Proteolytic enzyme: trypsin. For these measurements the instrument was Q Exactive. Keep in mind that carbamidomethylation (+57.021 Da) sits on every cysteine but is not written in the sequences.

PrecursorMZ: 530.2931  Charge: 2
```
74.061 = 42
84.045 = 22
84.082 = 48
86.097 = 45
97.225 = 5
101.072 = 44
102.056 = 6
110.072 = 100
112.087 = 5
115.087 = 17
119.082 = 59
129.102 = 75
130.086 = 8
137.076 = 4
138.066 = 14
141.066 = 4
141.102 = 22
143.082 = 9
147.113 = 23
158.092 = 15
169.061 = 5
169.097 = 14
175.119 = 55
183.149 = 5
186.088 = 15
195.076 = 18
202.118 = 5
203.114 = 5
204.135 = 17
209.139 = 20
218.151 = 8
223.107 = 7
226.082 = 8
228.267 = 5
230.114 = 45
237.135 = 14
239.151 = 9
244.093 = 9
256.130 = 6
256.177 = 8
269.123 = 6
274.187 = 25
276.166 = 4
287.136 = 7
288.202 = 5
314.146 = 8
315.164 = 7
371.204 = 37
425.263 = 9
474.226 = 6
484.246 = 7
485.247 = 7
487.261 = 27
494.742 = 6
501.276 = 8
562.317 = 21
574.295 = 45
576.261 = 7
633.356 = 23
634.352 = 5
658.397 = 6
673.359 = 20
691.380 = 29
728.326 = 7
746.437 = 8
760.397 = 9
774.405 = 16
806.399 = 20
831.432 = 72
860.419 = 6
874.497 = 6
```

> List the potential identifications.
ANQLAHHLR [99%]

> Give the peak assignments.
110.072 imm H, 175.119 y1, 86.097 imm L/I, 101.072 imm Q, 633.356 y5, 84.045 imm Q-NH3, 562.317 y4, 186.088 b2, 158.092 a2, 425.263 y3, 314.146 b3, 746.437 y6, 874.497 y7, 169.061 b2-NH3, 288.202 y2, 112.087 imm R-NH3
Probable second peptide in the scan: TQGTVSPSGAR/2 at m/z 530.77, with 230.114 b2, 287.136 b3, 487.261 y5, 574.295 y6, 673.359 y7, 774.405 y8, 831.432 y9